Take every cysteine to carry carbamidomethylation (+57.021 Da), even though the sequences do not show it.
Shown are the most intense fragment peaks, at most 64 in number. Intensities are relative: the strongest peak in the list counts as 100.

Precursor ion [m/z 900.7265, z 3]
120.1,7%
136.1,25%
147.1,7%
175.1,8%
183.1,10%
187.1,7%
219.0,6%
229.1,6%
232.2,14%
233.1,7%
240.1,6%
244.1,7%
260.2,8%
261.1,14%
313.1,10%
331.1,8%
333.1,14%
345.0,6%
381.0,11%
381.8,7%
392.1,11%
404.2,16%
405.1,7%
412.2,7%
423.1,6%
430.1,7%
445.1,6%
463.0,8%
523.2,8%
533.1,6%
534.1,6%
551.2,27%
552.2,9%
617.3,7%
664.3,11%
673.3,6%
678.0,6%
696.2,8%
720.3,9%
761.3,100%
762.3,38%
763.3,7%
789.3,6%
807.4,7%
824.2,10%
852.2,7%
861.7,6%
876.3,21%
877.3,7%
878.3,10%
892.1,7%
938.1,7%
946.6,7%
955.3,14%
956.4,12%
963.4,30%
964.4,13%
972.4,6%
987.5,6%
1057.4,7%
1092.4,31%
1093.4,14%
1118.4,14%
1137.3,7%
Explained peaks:
175.1 y1 +R
232.2 y2 +G
333.1 y3 +T
404.2 y4 +A
551.2 y5 +F
664.3 y6 +I
761.3 y7 +P
381.0 y7²⁺
876.3 y8 +D
963.4 y9 +S
1092.4 y10 +E
533.1 b5
696.2 b6 +Y
824.2 b7 +Q
955.3 b8 +M
1118.4 b9 +Y
534.1 y5-NH3
120.1 imm(F)
136.1 imm(Y)
552.2 y5+i
762.3 y7+i
877.3 y8+i
964.4 y9+i
1093.4 y10+i
Best hit: TSSEQYQMYIDMMESDPIFATGR
How sure: 99%
Mods: none; Elemental formula: C115H174N28O41S3; Theoretical neutral mass: 2699.1553 Da; Bonds covered: 15 of 22; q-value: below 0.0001; Protein match: Regulatory protein zeste (prod, Q7JNE1); Residues the ladder does not order: T1-Q5, I10-M13

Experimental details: Organisms in this study: Drosophila melanogaster and Homo sapiens. The sample: strain: S2. Digestion of the proteins employed trypsin. The instrument in this experiment was Orbitrap Fusion. The fragment scans are low resolution (about ±0.5 m/z).